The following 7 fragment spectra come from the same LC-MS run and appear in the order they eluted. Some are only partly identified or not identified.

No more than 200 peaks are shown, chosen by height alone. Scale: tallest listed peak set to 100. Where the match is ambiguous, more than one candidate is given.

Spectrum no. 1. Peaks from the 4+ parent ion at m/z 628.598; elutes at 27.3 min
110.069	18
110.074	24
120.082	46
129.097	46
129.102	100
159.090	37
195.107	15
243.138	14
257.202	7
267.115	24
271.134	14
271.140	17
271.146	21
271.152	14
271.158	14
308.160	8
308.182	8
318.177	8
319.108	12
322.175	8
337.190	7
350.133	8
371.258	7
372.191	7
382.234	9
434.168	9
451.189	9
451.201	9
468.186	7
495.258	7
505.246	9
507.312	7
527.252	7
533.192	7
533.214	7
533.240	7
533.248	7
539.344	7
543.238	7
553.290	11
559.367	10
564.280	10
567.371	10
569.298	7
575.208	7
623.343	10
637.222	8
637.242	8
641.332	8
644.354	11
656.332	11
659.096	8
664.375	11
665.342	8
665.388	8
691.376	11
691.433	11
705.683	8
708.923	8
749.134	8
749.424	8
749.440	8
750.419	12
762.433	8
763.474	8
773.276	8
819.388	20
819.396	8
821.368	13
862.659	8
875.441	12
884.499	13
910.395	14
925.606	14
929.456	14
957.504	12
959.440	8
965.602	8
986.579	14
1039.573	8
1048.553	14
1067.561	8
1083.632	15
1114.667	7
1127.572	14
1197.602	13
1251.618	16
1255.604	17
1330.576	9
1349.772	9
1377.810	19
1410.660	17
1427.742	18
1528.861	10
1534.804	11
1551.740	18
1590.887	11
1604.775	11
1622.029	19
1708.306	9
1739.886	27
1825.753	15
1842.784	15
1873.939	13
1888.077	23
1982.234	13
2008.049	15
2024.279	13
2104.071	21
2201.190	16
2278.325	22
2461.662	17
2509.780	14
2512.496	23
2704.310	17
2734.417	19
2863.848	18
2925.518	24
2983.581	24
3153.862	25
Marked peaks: -
Assignment: no confident match

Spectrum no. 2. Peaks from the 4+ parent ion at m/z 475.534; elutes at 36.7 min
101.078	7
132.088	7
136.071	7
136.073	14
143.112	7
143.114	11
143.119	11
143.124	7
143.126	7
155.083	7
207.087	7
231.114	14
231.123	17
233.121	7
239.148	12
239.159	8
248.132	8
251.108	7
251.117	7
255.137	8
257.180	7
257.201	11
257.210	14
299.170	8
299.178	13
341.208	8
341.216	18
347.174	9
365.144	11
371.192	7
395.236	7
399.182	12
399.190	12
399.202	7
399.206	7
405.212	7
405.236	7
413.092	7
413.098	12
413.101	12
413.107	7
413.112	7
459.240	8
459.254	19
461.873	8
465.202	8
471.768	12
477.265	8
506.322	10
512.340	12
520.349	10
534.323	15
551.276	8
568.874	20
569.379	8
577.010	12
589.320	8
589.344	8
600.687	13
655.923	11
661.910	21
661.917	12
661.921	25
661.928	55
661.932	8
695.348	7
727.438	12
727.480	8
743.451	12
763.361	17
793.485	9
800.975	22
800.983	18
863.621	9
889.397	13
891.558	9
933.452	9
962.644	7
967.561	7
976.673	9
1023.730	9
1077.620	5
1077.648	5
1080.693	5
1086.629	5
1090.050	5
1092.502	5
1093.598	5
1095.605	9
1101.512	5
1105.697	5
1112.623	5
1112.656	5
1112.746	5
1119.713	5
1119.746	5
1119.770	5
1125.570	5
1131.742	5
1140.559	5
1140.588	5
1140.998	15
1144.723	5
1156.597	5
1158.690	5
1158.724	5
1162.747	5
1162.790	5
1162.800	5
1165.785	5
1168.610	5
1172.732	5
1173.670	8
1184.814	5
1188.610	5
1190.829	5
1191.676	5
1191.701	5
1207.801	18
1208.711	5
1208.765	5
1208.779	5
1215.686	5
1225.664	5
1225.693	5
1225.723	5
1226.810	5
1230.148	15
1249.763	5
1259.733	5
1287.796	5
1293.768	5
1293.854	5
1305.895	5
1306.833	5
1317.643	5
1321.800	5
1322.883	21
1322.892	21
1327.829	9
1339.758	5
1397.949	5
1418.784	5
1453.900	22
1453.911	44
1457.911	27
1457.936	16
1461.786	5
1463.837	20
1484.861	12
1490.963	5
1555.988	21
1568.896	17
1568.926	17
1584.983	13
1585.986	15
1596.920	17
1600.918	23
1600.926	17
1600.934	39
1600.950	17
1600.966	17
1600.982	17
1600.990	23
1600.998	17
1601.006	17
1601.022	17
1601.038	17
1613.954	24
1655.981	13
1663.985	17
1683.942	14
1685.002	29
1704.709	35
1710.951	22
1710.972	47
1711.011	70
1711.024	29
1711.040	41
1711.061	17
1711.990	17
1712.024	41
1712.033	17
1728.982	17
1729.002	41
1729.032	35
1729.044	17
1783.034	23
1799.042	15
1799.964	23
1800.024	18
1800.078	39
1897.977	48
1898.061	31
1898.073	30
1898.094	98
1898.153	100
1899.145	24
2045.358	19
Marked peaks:
m/z 661.928: y10^2
m/z 1729.002: y13
m/z 1800.078: y14
m/z 1783.034: y14-NH3
m/z 1453.900: y11
m/z 568.874: y9^2
m/z 800.983: y12^2
m/z 763.361: b6
m/z 1600.950: y12
m/z 534.323: y12^3
m/z 600.687: y14^3
m/z 577.010: y13^3
m/z 512.340: y8^2
m/z 727.438: y11^2
m/z 143.119: a2
m/z 299.170: b3
m/z 569.379: y9^2 M+1
m/z 1119.746: y9-NH3
Assignment: VAQFMWIIRKRIQLP (0.90)
Modifications: none | Molecular formula: C90H147N25O18S | Matched intensity: 13%

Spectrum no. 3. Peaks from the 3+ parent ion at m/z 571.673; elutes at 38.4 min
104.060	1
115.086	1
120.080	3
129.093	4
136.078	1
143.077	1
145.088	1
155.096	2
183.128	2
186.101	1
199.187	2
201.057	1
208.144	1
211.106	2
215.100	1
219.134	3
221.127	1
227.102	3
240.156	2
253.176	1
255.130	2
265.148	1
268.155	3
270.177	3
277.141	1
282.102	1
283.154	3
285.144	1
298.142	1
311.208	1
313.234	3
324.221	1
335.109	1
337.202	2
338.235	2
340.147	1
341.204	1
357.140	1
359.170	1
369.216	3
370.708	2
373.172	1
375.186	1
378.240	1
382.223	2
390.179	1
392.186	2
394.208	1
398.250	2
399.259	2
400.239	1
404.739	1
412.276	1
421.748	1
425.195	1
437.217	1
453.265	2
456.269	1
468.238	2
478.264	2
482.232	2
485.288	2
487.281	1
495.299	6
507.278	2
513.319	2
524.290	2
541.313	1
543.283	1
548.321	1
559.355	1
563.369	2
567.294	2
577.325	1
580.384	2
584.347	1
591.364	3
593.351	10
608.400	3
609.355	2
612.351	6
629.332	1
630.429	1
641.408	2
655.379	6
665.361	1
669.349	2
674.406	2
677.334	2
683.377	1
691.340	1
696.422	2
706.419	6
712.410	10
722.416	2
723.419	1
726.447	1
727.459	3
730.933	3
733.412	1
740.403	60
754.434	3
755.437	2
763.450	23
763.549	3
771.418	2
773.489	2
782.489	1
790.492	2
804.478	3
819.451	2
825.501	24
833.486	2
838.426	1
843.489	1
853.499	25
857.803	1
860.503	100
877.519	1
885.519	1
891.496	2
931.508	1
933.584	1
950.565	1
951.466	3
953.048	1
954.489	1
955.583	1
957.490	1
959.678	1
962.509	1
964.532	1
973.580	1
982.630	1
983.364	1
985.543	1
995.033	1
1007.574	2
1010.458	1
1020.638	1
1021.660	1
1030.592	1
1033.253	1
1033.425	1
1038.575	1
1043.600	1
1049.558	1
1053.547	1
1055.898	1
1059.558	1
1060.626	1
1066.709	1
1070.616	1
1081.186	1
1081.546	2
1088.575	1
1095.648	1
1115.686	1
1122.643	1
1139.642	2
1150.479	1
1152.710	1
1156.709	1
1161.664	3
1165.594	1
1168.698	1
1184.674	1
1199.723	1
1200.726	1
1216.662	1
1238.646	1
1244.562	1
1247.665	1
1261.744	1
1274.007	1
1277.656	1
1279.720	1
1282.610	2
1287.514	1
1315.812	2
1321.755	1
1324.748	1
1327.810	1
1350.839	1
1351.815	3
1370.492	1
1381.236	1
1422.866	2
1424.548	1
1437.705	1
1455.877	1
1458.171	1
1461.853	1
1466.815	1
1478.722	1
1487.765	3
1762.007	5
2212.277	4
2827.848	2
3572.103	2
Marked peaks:
m/z 860.503: y8
m/z 740.403: b8
m/z 853.499: b9
m/z 825.501: a9
m/z 763.450: y7
m/z 712.410: a8
m/z 593.351: y5
m/z 706.419: y6
m/z 612.351: b6
m/z 120.080: immonium F
m/z 804.478: b16^2
m/z 730.933: b15^2
m/z 524.290: b5-NH3
m/z 382.223: y7^2
m/z 370.708: b8^2
m/z 398.250: GLAR internal
m/z 1007.574: b11
m/z 674.406: b14^2
m/z 513.319: a5
m/z 722.416: b15-NH3^2
m/z 1030.592: y10
m/z 843.489: y8-NH3
m/z 683.377: b7
m/z 541.313: b5
m/z 421.748: y8-H2O^2
m/z 973.580: y9
m/z 955.583: y9-H2O
m/z 950.565: b10
Assignment: LREAAAAGLPGLARLFS (0.98)
Modifications: none | Molecular formula: C77H129N23O21 | Matched intensity: 54%

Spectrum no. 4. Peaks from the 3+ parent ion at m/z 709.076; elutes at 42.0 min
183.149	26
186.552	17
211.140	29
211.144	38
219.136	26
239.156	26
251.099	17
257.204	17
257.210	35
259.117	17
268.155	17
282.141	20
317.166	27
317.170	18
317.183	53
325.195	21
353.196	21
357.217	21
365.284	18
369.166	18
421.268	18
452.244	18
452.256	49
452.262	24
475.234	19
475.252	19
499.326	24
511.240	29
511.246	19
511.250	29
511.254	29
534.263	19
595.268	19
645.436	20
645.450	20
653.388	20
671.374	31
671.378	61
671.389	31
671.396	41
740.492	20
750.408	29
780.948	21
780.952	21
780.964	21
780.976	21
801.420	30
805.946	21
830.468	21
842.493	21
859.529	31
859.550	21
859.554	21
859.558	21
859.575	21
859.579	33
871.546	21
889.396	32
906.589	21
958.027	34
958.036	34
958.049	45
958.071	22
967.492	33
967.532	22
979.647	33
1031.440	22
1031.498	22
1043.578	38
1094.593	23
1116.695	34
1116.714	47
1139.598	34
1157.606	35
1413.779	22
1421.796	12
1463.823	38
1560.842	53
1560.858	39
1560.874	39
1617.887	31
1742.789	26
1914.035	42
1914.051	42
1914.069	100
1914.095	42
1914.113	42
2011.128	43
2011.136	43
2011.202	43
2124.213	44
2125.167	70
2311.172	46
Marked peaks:
m/z 671.378: y19^3
m/z 1560.874: y14
m/z 211.144: b2
m/z 1463.823: y13
m/z 958.036: y18^2
m/z 183.149: a2
m/z 499.326: y5-H2O
m/z 859.558: y8
m/z 830.468: y15^2
m/z 780.948: y14^2
m/z 740.492: y7-H2O
m/z 645.436: y6
Assignment: LPPSAVPAEFAWTIKLTGVK (0.90)
Modifications: none | Molecular formula: C102H161N23O26 | Matched intensity: 13%

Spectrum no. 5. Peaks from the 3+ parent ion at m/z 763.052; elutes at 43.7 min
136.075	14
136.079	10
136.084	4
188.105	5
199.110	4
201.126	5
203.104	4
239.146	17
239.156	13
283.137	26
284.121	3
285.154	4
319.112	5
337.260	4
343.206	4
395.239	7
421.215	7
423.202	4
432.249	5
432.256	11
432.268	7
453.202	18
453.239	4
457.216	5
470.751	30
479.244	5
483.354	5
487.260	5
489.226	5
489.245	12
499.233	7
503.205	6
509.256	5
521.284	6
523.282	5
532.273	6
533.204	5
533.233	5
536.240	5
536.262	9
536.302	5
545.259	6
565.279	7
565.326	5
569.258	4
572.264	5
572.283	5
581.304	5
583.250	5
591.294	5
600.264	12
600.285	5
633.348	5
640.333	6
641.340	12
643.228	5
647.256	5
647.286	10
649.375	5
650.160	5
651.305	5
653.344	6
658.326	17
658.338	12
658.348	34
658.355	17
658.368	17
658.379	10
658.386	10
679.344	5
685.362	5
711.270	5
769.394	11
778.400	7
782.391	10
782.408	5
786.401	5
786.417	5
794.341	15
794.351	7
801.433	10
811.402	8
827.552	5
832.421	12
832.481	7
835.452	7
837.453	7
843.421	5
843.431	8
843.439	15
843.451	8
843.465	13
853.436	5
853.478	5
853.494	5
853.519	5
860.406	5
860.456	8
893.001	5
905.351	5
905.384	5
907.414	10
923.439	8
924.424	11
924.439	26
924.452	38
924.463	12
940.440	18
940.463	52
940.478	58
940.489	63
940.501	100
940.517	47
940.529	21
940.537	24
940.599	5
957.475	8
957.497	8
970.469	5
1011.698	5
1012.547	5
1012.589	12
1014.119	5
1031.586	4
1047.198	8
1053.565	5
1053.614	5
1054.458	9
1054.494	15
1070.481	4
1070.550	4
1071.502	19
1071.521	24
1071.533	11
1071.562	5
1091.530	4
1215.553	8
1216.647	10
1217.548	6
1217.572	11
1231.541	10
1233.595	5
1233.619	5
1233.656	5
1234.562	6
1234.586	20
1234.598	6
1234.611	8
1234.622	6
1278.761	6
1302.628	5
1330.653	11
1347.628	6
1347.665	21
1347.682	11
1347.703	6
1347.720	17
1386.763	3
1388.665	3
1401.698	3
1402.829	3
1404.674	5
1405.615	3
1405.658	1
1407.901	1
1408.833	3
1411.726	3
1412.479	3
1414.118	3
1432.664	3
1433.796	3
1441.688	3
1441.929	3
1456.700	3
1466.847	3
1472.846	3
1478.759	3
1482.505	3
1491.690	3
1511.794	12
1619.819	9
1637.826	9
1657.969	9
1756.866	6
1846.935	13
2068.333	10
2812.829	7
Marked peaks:
m/z 940.489: y9
m/z 924.452: b8
m/z 470.751: y9^2
m/z 1071.521: b9
m/z 1347.665: b11
m/z 1234.586: b10
m/z 453.202: PPEE internal
m/z 658.355: y6
m/z 794.341: b7-NH3
m/z 1054.494: b9-NH3
m/z 136.075: immonium Y
m/z 1330.653: b11-NH3
m/z 432.256: y4
m/z 769.394: y7-NH3
m/z 907.414: b8-NH3
m/z 1216.647: y11
m/z 843.431: y8
m/z 1217.548: b10-NH3
m/z 1053.565: y10
m/z 786.417: y7
Assignment: NPPPEEFLFYLPGQPEGIRS (0.90)
Modifications: none | Molecular formula: C107H155N25O31 | Matched intensity: 20%

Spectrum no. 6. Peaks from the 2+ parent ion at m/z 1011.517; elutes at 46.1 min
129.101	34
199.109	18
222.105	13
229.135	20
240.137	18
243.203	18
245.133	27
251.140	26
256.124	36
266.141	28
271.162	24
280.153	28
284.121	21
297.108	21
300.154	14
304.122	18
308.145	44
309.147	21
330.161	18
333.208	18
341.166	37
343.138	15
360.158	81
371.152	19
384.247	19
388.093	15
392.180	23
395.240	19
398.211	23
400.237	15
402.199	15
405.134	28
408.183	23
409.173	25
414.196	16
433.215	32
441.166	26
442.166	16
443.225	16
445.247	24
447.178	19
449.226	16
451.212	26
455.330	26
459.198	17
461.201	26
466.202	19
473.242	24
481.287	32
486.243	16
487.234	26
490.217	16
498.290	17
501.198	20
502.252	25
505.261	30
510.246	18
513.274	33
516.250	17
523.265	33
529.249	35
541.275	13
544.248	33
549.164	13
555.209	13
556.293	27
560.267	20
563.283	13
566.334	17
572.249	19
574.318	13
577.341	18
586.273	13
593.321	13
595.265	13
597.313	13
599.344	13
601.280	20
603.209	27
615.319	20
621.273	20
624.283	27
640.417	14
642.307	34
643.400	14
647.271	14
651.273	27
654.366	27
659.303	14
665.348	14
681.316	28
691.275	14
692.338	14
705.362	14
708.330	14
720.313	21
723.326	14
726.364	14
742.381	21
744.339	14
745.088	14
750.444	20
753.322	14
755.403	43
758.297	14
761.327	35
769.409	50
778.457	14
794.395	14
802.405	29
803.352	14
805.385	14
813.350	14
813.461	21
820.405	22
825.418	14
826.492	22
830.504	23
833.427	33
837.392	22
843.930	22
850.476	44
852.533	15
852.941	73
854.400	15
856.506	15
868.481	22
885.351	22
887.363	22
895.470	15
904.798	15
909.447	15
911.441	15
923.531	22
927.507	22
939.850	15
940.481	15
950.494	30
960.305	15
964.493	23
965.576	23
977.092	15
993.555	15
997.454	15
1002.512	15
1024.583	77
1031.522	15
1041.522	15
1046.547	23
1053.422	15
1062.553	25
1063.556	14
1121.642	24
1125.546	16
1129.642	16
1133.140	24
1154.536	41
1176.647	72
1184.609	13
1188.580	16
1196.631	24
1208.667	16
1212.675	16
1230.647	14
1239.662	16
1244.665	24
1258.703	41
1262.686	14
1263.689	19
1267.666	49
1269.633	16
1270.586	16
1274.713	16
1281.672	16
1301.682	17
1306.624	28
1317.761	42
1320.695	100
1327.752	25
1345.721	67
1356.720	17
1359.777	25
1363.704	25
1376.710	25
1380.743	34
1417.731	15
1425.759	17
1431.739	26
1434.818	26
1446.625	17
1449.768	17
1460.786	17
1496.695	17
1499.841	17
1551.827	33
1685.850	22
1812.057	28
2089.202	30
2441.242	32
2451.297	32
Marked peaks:
m/z 1024.583: b10
m/z 852.941: b16^2
m/z 1345.721: b13
m/z 1267.666: y11
m/z 850.476: b9-H2O
m/z 755.403: b8
m/z 1258.703: b12
m/z 1154.536: y10
m/z 642.307: b7
m/z 1380.743: y12
m/z 1363.704: y12-NH3
m/z 843.930: b16-H2O^2
m/z 868.481: b9
m/z 199.109: b2
m/z 1425.759: b14-NH3
m/z 1002.512: precursor-H2O^2
m/z 300.154: y3-H2O
m/z 659.303: y6-H2O
Assignment: TPGEGSLIIRFSSPFDIAD (0.90)
Modifications: none | Molecular formula: C91H140N22O30 | Matched intensity: 14%

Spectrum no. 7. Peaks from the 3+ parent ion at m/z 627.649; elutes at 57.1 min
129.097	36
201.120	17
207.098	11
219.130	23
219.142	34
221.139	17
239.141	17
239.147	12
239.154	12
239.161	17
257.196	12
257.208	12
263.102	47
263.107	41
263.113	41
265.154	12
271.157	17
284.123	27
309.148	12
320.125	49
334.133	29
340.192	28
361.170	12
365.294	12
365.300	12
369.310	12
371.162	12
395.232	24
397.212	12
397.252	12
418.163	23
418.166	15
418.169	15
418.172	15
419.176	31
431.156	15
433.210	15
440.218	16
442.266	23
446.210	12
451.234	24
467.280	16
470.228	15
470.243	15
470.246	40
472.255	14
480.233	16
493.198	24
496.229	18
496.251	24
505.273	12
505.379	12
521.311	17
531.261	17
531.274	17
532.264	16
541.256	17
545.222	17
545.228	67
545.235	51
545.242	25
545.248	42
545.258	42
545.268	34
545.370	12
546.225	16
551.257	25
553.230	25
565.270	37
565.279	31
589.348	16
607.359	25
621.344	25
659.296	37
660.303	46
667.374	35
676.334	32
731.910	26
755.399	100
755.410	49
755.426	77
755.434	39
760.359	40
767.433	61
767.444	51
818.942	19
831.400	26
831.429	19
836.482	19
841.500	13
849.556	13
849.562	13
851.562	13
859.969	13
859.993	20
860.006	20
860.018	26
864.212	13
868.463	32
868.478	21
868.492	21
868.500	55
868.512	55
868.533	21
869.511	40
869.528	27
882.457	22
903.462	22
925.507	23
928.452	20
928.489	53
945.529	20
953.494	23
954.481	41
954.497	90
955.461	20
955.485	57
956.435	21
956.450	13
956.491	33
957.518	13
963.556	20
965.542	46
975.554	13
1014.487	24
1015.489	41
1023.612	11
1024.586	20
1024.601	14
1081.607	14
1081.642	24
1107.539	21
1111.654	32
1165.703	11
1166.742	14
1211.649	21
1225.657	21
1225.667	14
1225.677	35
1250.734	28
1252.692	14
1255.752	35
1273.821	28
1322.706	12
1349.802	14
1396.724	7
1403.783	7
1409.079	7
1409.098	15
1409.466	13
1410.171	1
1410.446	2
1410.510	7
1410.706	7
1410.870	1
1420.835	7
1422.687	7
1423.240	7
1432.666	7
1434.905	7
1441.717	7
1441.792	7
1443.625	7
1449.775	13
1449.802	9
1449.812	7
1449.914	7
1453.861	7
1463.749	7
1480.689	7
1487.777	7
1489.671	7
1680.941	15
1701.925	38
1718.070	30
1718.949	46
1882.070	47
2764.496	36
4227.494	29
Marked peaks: -
Assignment: none found

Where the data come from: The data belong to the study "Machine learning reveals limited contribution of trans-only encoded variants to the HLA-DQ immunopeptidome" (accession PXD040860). Sample organism: Homo sapiens. Recorded for this sample: run type: fraction series; strain: IHW09043; material: HLA-homozygous B lymphoblastoid cells; medium: RPMI with 15% fetal bovine serum and sodium pyruvate; extract: HLA-DQ-bound peptides (SPVL3 antibody affinity eluate); fraction: RP-HPLC fraction 26. Enzyme: none (no digestion step). Recorded on TripleTOF 5600.